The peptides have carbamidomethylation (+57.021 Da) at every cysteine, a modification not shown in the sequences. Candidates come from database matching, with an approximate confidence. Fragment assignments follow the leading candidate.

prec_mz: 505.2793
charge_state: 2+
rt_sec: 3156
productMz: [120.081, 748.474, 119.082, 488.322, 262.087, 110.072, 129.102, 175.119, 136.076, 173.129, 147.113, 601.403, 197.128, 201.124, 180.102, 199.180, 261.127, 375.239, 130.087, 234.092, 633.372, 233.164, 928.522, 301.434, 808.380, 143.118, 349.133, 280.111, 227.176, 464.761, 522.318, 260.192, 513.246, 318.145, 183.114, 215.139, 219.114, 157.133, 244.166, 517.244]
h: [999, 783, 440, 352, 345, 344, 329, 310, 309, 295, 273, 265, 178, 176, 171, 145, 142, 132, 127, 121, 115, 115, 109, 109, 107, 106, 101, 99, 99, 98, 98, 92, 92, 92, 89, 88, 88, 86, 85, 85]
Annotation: imm F at 120.081, LS-CO internal at 173.129, y1 at 175.119, LS-H2O internal at 183.114, II-CO internal at 199.180, LS internal at 201.124, II internal at 227.176, a2 at 234.092, b2 at 262.087, y3 at 375.239, y4 at 488.322, y5 at 601.403, y6 at 748.474
Likeliest peptide: TCFIILSR (60%); alternatively M(+15.99)NFLTVLR (40%)
Another sequence also explains some of the peaks.

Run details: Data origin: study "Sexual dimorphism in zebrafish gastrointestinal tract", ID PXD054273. Taxon: Danio rerio. The sample: material: gastrointestinal tract. enzyme=trypsin. Acquisition details: instrument Q Exactive HF, fragmentation HCD.